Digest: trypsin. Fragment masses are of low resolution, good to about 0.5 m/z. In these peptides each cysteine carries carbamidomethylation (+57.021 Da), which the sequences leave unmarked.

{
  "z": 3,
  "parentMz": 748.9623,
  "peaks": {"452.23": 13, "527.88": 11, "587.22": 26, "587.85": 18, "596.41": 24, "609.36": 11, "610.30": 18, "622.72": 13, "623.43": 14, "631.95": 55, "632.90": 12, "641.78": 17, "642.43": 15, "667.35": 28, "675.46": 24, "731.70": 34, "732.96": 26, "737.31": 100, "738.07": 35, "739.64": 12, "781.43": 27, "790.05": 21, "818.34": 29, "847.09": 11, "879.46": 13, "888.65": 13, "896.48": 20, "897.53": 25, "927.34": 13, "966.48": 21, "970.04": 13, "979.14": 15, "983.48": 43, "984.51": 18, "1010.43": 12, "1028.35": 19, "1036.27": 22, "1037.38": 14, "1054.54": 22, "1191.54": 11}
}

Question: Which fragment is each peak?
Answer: 452.23 (y3); 610.30 (y5); 667.35 (y6); 781.43 (y7); 896.48 (y8); 983.48 (y9); 1054.54 (y10); 527.88 (y10++); 609.36 (y11++); 927.34 (b7); 1028.35 (b8); 1191.54 (b9); 596.41 (b9++); 631.95 (b10++); 675.46 (b11++); 790.05 (b13++); 818.34 (b14++); 847.09 (b15++); 897.53 (b16++); 979.14 (b17++); 1036.27 (b18++); 879.46 (y8-NH3); 1010.43 (b8-H2O); 970.04 (b17-H2O++); 984.51 (y9 isotope)

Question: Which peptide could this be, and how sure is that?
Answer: CHGMFMYTYASDNGGTYNR (99%)

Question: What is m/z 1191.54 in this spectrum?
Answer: The peak at m/z 1191.54 is assigned to b9, which represents the first 9 residues (CHGMFMYTY), charge 1+.

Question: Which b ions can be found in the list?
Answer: b7, b8, b9, b10, b11, b13, b14, b15, b16, b17 and b18.

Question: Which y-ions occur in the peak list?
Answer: y3, y5, y6, y7, y8, y9, y10 and y11.

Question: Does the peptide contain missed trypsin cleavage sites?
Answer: Missed cleavages: none.